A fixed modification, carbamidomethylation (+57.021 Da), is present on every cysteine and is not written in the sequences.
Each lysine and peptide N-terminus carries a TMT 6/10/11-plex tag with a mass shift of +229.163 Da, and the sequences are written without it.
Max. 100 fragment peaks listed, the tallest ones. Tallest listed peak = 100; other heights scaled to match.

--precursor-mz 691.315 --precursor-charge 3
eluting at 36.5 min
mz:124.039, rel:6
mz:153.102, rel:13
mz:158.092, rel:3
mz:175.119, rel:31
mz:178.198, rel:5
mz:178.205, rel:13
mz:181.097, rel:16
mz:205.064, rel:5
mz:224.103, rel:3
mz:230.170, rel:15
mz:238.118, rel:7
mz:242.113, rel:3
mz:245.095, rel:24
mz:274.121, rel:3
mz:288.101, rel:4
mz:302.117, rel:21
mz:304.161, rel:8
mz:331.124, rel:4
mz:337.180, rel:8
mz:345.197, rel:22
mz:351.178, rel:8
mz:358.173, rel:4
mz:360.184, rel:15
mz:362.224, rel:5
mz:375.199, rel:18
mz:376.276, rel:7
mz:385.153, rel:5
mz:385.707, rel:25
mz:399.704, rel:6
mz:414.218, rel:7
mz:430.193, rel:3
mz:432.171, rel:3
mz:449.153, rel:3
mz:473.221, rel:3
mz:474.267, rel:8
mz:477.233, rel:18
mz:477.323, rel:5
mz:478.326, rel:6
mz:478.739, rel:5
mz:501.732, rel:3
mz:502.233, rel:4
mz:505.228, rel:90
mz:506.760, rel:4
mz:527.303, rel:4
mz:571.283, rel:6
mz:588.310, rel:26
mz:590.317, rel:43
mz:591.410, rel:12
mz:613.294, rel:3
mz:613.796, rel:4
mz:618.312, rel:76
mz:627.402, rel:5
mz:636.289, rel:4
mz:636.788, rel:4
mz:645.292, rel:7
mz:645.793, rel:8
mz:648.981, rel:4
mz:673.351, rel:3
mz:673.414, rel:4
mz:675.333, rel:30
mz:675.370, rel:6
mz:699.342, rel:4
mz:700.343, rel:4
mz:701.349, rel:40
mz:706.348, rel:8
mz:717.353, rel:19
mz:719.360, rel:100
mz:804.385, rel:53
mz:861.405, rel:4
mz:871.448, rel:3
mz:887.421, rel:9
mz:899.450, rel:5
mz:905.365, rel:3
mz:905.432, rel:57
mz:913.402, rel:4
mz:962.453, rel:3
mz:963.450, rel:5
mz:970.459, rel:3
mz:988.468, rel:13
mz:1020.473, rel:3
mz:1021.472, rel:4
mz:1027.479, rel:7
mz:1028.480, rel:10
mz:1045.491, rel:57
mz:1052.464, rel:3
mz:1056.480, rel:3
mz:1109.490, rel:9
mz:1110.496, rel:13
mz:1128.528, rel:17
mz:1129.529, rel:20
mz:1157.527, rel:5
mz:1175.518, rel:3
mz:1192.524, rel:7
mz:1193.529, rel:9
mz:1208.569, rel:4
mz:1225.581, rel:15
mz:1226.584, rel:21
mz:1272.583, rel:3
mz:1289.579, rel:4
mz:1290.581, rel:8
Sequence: DCLTPM[Oxidation]GM[Oxidation]TSENVAER
Est. probability: 99%
Modified residues: oxidation on M6 and oxidation on M8 | Monoisotopic mass: 2070.9223 Da | Bonds covered: 14 of 15 | Source protein: 3-ketoacyl-CoA thiolase A, peroxisomal (Acaa1a, Q921H8) | Protein positions: 176-191 | Observed mass: 2070.923 Da | Residues whose order the peaks leave open: P5-M6
Matched peaks: 158.09 is y1-NH3, 175.12 is y1, 205.06 is int M[Oxidation]G, 230.17 is tag ion, 245.10 is int PM[Oxidation], 274.12 is int CL, 302.12 is int PM[Oxidation]G, 304.16 is y2, 331.12 is int SEN, 345.20 is b1, 358.17 is y3-NH3, 375.20 is y3, 430.19 is int SENV, 432.17 is int TSEN, 449.15 is int PM[Oxidation]GM[Oxidation], 474.27 is y4, 477.23 is a2, 505.23 is b2, 571.28 is y5-NH3, 588.31 is y5, 590.32 is a3, 618.31 is b3, 699.34 is y6-H2O, 701.35 is b4-H2O, 717.35 is y6, 719.36 is b4, 804.39 is y7, 887.42 is y8-H2O, 899.45 is b6-CH4SO, 905.43 is y8, 963.45 is b6, 988.47 is y9-CH4SO, 1020.47 is b7, 1021.47 is b7+i, 1045.49 is y10-CH4SO, 1052.46 is y9, 1109.49 is y10, 1110.50 is y10+i, 1192.52 is y11-CH4SO, 1193.53 is y11-CH4SO+i, 1289.58 is y12-CH4SO

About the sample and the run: The sample was taken from Mus musculus. Recorded for this sample: run type: fraction series; material: liver; genotype: Hlcs floxed; time: 24 h fasted; tmt mix: eGFP-injected control and iCre-injected Hlcs liver knockout; fraction: 7. Protease used: trypsin. Fragmentation by HCD; spectra measured on Orbitrap Fusion Lumos.